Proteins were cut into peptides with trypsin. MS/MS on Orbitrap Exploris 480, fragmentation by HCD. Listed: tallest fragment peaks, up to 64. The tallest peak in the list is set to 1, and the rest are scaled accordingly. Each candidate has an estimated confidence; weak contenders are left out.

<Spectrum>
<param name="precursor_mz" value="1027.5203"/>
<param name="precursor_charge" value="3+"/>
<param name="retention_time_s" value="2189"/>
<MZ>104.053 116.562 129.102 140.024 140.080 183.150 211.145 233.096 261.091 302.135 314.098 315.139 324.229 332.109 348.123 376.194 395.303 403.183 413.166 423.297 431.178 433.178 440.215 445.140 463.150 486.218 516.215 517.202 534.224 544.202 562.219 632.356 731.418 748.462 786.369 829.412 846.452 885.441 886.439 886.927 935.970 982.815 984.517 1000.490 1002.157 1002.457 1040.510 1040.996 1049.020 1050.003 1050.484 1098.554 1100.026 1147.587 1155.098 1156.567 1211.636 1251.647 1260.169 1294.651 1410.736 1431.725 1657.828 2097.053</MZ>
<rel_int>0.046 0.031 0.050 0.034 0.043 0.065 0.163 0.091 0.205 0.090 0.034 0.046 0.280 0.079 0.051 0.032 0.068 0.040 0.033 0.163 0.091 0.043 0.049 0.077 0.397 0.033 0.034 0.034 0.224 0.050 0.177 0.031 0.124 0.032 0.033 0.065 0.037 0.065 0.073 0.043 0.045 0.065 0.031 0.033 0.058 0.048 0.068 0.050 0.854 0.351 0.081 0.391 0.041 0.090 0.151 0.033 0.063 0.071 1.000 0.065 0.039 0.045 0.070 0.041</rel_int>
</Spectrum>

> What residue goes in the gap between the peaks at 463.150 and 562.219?
The difference is 99.069, which corresponds to valine (V), residue mass 99.068.

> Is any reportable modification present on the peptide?
No.

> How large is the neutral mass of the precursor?
3079.539 Da [(m/z − 1.00728) × 3].

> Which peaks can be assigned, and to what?
376.194 -> y3 +SNR | 632.356 -> y5 +QK | 731.418 -> y6 +V | 846.452 -> y7 +D | 1147.587 -> y10 +GML | 1294.651 -> y11 +F | 1431.725 -> y12 +H | 1657.828 -> y14 +PE | 829.412 -> y14^2+ | 886.439 -> y15^2+ +N | 935.970 -> y16^2+ +V | 1000.490 -> y17^2+ +E | 2097.053 -> y18 +P | 1049.020 -> y18^2+ | 1098.554 -> y19^2+ +V | 1155.098 -> y20^2+ +I | 1211.636 -> y21^2+ +L | 1260.169 -> y22^2+ +P | 1410.736 -> y25^2+ +SDV | 261.091 -> b2 +ME | 348.123 -> b3 +S | 463.150 -> b4 +D | 562.219 -> b5 +V | 885.441 -> b8 +PLI | 984.517 -> b9 +V | 1040.510 -> y18-17^2+ | 1251.647 -> y22-17^2+ | 445.140 -> b4-18 | 544.202 -> b5-18 | 233.096 -> a2 | 534.224 -> a5 | 183.150 -> internal PL-28 | 211.145 -> internal PL | 302.135 -> internal SDV | 314.098 -> internal ESD-18 | 324.229 -> internal PLI | 332.109 -> internal ESD | 423.297 -> internal VPLI | 431.178 -> internal ESDV | 440.215 -> internal PEVN | 104.053 -> immonium M

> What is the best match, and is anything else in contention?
{"MESDVPLIVPEVNPEHFGMLDVQKSNR": "firm, 99%"}

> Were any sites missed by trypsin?
1 missed, following K24.

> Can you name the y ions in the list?
y3, y5, y6, y7, y10, y11, y12, y14, y15, y16, y17, y18, y19, y20, y21, y22 and y25.